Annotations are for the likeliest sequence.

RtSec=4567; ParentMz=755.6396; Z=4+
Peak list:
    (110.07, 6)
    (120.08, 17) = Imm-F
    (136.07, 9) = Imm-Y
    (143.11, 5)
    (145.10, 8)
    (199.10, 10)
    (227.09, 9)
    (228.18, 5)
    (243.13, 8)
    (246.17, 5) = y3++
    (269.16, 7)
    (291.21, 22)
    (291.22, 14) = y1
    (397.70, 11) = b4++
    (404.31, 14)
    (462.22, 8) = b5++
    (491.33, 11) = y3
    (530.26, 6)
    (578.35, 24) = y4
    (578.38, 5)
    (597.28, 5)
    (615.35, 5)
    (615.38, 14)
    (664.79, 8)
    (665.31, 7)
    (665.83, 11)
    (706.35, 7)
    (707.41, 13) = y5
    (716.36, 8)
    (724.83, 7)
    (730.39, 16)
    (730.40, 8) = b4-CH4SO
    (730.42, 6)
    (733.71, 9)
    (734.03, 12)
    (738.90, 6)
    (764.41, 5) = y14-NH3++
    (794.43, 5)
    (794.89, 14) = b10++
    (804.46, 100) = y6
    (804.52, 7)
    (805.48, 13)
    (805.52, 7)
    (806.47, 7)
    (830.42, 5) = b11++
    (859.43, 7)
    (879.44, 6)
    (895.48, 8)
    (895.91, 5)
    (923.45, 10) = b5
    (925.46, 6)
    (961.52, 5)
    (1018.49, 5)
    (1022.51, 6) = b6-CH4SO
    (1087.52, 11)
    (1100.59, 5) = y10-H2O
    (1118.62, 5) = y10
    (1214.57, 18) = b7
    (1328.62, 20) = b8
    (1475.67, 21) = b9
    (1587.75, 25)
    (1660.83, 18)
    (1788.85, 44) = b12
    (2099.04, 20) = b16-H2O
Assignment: [iTRAQ4plex]-K[iTRAQ4plex]M[Oxidation]DDEYQNFLAELGGTVPESSLK[iTRAQ4plex]
Confidence: confident
Formula: C124[13C]9H211N30[15N]3O44S; Matched intensity: 52%; Backbone bonds with an ion: 14 of 22

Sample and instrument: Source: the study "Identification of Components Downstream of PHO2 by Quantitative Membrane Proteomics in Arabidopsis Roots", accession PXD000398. Species sampled: Arabidopsis thaliana. The sample: material: root; fraction: SCX fraction 48. The peptides come from proteins digested with trypsin. MS instrument: TripleTOF 5600.